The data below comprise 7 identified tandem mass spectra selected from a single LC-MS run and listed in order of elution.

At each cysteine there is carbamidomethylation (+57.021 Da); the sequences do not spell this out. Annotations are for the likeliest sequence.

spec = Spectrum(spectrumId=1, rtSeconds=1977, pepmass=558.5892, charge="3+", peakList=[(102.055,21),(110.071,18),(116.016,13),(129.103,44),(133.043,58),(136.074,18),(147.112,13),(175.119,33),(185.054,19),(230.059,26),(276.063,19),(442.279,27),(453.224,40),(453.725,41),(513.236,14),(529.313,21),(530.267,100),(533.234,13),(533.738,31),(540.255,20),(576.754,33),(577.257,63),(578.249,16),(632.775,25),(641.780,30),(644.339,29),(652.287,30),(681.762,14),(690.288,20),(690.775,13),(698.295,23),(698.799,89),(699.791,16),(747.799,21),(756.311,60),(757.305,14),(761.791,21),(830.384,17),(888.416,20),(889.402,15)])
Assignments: y1 at 175.119 | y4 at 442.279 | y5 at 529.313 | y6 at 644.339 | b6-NH3 at 698.295 | imm. E at 102.055
Possible peptides:
1. KAEEEQEGEDSPGLR | 0.90
Elemental formula: C67H108N20O30
Precursor error: -4.9 ppm
Share of listed intensity explained: 13%
Bonds covered: 4 of 14

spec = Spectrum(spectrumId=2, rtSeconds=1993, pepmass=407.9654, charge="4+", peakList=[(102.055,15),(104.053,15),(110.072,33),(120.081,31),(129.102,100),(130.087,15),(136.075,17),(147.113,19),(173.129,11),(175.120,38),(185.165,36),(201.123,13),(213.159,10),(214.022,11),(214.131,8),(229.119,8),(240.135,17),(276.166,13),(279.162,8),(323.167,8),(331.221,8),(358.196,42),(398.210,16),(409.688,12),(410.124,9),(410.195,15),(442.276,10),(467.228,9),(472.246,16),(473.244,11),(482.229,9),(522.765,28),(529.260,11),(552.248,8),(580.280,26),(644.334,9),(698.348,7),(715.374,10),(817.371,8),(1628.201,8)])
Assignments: y1 at 175.120 | y2 at 331.221 | y6 at 715.374 | y6++ at 358.196 | y8++ at 472.246 | y9++ at 522.765 | y10++ at 580.280 | y11++ at 644.334 | b2 at 213.159 | y6-NH3 at 698.348 | y7-NH3++ at 398.210 | a2 at 185.165 | imm. E at 102.055 | imm. M at 104.053
Possible peptides:
1. IVEKDTMPPTGERR | 0.99
Elemental formula: C68H117N21O23S
Precursor error: -1.7 ppm
Share of listed intensity explained: 40%
Bonds covered: 8 of 13

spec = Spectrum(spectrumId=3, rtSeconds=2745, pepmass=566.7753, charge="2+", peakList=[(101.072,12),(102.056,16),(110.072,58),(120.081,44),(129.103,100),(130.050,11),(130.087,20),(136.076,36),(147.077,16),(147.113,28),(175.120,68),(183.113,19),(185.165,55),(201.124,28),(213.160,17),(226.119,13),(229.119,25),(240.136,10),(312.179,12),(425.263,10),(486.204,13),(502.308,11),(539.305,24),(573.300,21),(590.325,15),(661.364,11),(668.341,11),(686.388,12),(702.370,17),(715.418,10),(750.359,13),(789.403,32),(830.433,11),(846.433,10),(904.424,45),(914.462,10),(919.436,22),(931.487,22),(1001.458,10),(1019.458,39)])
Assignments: y1 at 175.120 | y2 at 312.179 | y3 at 425.263 | y4 at 539.305 | y5 at 702.370 | y6 at 789.403 | y7 at 904.424 | y8 at 1019.458 | b2 at 229.119 | a2 at 201.124 | imm. H at 110.072 | imm. Y at 136.076
Possible peptides:
1. LDDSYNLHR | 0.99
Elemental formula: C48H73N15O17
Precursor error: +4.6 ppm
Share of listed intensity explained: 41%
Bonds covered: 8 of 8

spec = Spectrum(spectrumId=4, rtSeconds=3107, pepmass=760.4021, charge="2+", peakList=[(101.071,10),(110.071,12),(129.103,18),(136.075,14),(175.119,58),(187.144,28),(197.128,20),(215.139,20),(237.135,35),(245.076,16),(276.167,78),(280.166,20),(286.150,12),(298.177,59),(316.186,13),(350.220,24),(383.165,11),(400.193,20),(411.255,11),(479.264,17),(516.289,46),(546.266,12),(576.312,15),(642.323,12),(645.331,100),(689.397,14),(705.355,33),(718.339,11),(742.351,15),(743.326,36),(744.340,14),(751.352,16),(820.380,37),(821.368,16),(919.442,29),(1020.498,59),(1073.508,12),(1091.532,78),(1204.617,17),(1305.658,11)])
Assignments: y1 at 175.119 | y2 at 276.167 | y5 at 576.312 | y6 at 705.355 | y7 at 820.380 | y8 at 919.442 | y9 at 1020.498 | y10 at 1091.532 | y10++ at 546.266 | y11 at 1204.617 | y12 at 1305.658 | b2 at 215.139 | b3 at 316.186 | b2-H2O at 197.128 | b3-H2O at 298.177 | b4-H2O at 411.255 | a2 at 187.144 | internal DE at 245.076
Possible peptides:
1. LTTIATVDEGKDTR | 0.99
Elemental formula: C63H110N18O25
Precursor error: +0.5 ppm
Share of listed intensity explained: 55%
Bonds covered: 10 of 13

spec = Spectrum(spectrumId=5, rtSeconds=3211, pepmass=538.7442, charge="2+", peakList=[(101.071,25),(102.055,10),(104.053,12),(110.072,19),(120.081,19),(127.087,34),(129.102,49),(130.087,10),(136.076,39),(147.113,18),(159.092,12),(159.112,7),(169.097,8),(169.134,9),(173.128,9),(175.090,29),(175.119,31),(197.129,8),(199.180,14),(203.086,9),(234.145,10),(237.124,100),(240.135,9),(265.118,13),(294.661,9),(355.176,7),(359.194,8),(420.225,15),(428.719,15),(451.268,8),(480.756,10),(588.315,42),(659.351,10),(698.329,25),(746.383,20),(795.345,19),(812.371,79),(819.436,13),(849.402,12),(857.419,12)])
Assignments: y1 at 175.119 | y3 at 451.268 | y5 at 698.329 | y6 at 812.371 | b2 at 265.118 | y6-NH3 at 795.345 | a2 at 237.124 | imm. Y at 136.076
Possible peptides:
1. TYNCSYLR | 0.99
Elemental formula: C46H69N13O15S
Precursor error: -1.7 ppm
Share of listed intensity explained: 39%
Bonds covered: 4 of 7
Probable second peptide in the scan: AMQSAPAWSK/2 at m/z 538.77, with y1 at 147.113 | b2 at 203.086 | y2 at 234.145 | y3 at 420.225 | y5 at 588.315 | y6 at 659.351 | y7 at 746.383

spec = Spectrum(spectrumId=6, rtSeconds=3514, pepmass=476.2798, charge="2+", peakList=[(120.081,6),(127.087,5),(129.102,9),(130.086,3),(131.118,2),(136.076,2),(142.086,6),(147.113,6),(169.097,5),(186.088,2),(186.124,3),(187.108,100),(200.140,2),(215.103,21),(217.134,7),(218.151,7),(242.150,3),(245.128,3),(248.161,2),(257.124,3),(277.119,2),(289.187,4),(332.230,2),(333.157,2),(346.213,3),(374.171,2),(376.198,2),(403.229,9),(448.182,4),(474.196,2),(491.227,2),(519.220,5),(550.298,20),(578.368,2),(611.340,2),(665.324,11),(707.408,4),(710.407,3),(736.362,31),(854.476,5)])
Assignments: y1 at 147.113 | y2 at 248.161 | y5 at 611.340 | y6 at 710.407 | b3 at 242.150 | y1-H2O at 129.102 | y1-NH3 at 130.086 | imm. Y at 136.076
Possible peptides:
1. GLAVTYVTK | 0.90
Elemental formula: C44H74N10O13
Precursor error: +1.4 ppm
Share of listed intensity explained: 9%
Bonds covered: 4 of 8

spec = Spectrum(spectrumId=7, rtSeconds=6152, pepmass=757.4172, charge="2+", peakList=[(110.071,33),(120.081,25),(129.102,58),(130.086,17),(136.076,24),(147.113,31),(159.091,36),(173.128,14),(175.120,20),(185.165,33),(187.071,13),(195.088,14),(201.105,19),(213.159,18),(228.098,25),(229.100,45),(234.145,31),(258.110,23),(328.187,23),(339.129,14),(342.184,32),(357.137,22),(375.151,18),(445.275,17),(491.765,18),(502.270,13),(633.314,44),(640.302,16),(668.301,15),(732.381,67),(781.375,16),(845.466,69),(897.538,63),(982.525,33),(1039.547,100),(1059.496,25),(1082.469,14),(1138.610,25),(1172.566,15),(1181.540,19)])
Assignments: y1 at 147.113 | y4 at 445.275 | y8 at 897.538 | b2 at 213.159 | b3 at 328.187 | y1-H2O at 129.102 | y1-NH3 at 130.086 | a2 at 185.165
Possible peptides:
1. LVDAAM[Oxidation]PELLANIK | 0.90
Elemental formula: C67H116N16O21S
Precursor error: -1.5 ppm
Share of listed intensity explained: 22%
Bonds covered: 5 of 13

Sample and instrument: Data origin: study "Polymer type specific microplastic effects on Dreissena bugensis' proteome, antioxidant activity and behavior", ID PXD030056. Derived from Dreissena rostriformis bugensis. Digestive gland lysed in urea/thiourea/CHAPS buffer, sonicated, reduced, alkylated and trypsin-digested in solution; nano-LC on PepMap C18 (50 cm) with 170 min gradient; Q Exactive HF-X data-dependent acquisition, top 15. Sample conditions: material: digestive gland. Protein digestion was performed with trypsin. The mass spectrometer was Q Exactive HF-X.